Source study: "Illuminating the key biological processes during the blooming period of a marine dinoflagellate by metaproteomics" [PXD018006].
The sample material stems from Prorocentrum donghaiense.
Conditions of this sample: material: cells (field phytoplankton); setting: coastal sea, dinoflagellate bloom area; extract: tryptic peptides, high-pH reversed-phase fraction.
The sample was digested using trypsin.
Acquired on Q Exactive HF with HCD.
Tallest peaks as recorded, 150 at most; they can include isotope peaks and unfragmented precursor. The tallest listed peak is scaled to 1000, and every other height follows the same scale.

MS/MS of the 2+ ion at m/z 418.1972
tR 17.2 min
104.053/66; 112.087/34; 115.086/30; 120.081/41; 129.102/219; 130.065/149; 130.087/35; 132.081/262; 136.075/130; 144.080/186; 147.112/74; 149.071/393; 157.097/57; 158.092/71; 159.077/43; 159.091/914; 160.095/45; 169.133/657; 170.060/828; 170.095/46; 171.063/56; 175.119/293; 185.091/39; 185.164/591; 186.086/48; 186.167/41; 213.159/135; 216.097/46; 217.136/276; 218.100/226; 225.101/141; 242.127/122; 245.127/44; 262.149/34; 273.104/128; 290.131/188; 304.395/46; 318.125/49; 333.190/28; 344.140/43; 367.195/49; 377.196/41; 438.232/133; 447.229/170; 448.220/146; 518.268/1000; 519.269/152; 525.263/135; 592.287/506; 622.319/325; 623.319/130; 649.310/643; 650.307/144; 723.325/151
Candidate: WMANASR 99%
Modifications: none | Theoretical neutral mass: 834.3807 Da | Precursor mass error: -1.0 ppm | Share of listed intensity explained: 37% | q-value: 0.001 | Observed mass: 834.380 Da | Residues the ladder does not order: none
Explained peaks: 175.119 [y1] | 262.149 [y2] | 333.190 [y3] | 447.229 [y4] | 518.268 [y5] | 649.310 [y6] | 318.125 [b2] | 158.092 [y1-NH3] | 245.127 [y2-NH3] | 290.131 [a2] | 104.053 [imm(M)] | 112.087 [imm(R-NH3)] | 159.091 [imm(W)] | 160.095 [imm(W) M+1] | 519.269 [y5 M+1] | 650.307 [y6 M+1]